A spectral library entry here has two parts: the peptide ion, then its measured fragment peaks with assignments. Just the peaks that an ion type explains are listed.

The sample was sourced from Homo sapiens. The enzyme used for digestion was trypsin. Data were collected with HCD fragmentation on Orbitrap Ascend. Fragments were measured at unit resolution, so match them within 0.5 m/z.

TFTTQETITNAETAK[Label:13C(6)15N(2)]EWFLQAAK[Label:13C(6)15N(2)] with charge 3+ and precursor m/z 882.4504
221.15 100 a2
249.15 27 b2
297.31 21 y3
332.14 18 b3-H2O
425.24 15 y4
604.39 11 y10^2
812.07 19 y14^2
862.44 42 y15^2
871.57 30 y7
918.94 20 y16^2
969.66 46 y17^2
1000.53 20 y8
1033.96 46 y18^2
1098.20 24 y19^2
1148.64 19 y20^2
1199.01 59 y21^2
1207.66 17 y10
1308.73 13 y11
1309.68 13 y11 M+1
1508.93 15 y13
1723.87 25 y15
Confidence in the match: confident

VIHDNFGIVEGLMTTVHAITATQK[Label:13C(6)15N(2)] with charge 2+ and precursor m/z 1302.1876
185.15 24 a2
350.21 74 b3
367.15 27 y3-NH3
384.18 40 y3
455.28 31 y4
465.19 64 b4
551.47 29 a5
556.29 54 y5
579.38 51 b5
669.32 54 y6
698.52 26 a6
726.42 85 b6
740.49 67 y7
783.45 100 b7
784.35 31 b7 M+1
877.55 90 y8
896.57 99 b8
932.52 35 b17^2
968.04 36 b18^2
995.60 78 b9
1124.56 37 b10
1127.71 34 y21^2
1161.17 25 b22^2
1178.69 44 y11
1196.18 84 y22^2
1293.15 57 precursor-H2O^2
1309.62 32 y12
1479.87 82 y14
1608.99 64 y15
1707.94 71 y16
1877.98 73 y18
Confidence in the match: confident

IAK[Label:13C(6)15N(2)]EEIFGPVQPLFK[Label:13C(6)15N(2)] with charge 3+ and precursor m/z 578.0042
185.11 41 b2
302.14 21 y2
418.67 60 y7^2
512.34 100 y4
513.26 31 y4 M+1
640.47 32 y5
692.46 40 b6
706.64 17 y12^2
739.49 27 y6
836.60 56 y7
893.64 51 y8
1040.68 27 y9
Confidence in the match: confident